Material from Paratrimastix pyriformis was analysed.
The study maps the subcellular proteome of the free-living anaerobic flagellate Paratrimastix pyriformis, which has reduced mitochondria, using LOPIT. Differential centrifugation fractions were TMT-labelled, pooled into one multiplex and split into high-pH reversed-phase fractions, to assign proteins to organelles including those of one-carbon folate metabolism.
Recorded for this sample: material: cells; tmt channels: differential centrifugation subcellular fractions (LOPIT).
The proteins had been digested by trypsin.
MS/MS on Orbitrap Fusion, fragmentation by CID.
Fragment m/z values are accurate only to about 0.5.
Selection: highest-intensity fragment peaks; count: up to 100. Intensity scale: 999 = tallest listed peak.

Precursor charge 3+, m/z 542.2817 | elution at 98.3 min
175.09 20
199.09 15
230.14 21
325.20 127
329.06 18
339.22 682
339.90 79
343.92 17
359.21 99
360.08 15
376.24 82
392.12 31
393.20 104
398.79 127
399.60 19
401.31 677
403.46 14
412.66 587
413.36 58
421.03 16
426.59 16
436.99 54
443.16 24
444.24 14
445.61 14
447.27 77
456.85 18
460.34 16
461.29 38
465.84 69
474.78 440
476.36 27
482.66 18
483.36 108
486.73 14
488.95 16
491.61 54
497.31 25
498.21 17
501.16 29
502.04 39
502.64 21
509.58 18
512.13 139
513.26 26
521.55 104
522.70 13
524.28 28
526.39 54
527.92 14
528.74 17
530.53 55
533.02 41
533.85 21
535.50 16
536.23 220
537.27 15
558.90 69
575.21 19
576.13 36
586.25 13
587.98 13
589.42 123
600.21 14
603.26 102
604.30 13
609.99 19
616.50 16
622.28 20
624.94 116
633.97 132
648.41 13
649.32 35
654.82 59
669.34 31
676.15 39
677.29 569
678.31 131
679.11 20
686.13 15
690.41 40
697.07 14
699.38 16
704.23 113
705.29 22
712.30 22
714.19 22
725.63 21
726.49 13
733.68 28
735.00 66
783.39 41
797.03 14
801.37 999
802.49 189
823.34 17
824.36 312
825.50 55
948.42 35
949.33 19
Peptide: (tmt)-YFHFPTEDALR 99%
Modified residues: a TMT 6/10/11-plex tag on the N-terminus
Molecular formula: C74[13C]4H110N17[15N]O20
Error: -1.0 ppm
Intensity explained: 71%
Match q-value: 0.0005
Protein match: O-acetyl-ADP-ribose deacetylase 1 (PAPYR_3896, A0ABQ8UKV7)
Position in protein: 78-88
Organism: Paratrimastix pyriformis
Neutral mass: 1623.823 Da
Stretches of unproven order: F2-H3, E7-D8
Peak assignments:
175.09,y1
339.22,b3²⁺
359.21,y3
360.08,y3 13C
393.20,b1
401.31,y7²⁺
412.66,b4²⁺
461.29,b5²⁺
474.78,y8²⁺
512.13,b6²⁺ or a2
536.23,prec-H2O³⁺
603.26,y5
604.30,y5 13C
624.94,b8-H2O²⁺
633.97,b8²⁺
649.32,a3
669.34,b9²⁺
677.29,b3
678.31,b3 13C
704.23,y6
705.29,y6 13C
783.39,y7-H2O
801.37,y7
802.49,y7 13C
824.36,b4
825.50,b4 13C
948.42,y8
949.33,y8 13C